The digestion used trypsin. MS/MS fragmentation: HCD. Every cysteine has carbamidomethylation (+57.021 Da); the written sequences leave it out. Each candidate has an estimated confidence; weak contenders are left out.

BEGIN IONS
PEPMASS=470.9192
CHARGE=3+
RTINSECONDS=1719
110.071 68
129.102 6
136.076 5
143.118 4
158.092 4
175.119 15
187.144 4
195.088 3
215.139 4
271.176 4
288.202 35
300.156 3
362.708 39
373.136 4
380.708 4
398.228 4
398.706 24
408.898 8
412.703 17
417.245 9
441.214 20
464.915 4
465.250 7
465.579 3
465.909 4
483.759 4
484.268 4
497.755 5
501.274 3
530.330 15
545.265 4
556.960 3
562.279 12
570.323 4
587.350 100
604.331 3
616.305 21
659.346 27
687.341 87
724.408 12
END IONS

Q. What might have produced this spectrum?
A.
- ADRTTAAHGLELR: 0.99

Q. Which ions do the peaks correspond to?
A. 175.119: y1, 288.202: y2, 417.245: y3, 530.330: y4, 587.350: y5, 724.408: y6, 362.708: y6^2, 398.228: y7^2, 484.268: y9^2, 408.898: y11^3, 545.265: b5, 616.305: b6, 687.341: b7, 412.703: b8^2, 441.214: b9^2, 497.755: b10^2, 562.279: b11^2, 158.092: y1-NH3, 271.176: y2-NH3, 570.323: y5-NH3, 604.331: y11-NH3^2, 659.346: a7, 464.915: prec-H2O^3, 195.088: int(HG), 300.156: int(GLE), 110.071: H immonium, 465.250: prec-H2O^3 13C